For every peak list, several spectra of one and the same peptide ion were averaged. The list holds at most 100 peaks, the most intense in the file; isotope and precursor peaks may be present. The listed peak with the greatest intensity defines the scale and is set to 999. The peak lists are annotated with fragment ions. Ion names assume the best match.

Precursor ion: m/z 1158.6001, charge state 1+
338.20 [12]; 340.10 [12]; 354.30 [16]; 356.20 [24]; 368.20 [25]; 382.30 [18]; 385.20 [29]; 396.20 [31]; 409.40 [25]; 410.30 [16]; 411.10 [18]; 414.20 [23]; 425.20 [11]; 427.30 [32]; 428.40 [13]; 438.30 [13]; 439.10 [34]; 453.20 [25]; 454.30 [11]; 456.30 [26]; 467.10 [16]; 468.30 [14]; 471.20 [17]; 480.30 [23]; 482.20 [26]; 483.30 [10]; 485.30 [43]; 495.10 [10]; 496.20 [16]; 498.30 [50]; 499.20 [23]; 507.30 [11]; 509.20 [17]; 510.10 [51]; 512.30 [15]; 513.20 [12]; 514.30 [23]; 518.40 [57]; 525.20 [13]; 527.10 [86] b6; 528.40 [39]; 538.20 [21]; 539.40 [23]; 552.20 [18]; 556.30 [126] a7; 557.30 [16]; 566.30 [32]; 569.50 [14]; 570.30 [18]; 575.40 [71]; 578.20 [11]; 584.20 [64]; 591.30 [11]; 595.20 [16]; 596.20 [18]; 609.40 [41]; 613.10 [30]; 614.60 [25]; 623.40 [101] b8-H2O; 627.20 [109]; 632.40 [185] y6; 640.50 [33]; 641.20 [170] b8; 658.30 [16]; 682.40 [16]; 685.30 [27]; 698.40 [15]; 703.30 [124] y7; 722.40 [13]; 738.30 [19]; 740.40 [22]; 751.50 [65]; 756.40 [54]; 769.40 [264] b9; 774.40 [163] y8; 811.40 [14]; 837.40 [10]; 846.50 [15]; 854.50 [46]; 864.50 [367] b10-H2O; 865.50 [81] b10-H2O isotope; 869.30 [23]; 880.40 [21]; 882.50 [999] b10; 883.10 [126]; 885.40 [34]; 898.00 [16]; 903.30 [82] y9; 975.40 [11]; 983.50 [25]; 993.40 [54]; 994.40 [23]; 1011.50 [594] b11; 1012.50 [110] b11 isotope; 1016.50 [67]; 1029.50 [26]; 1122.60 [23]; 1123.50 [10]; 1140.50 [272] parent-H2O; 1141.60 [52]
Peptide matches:
* AAIEAAGGKIEE	99%
Elemental formula: C49H83N13O19; Theoretical neutral mass: 1157.5928 Da; Explained intensity: 62%; Protein: Large ribosomal subunit protein uL15 (rplO, P02413); Residues: 133-144; Organism: Escherichia coli; Order not shown by the fragments: A1-I3

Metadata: The sample material stems from Escherichia coli. Dissociation method: CID. Fragment tolerance: 0.5 m/z.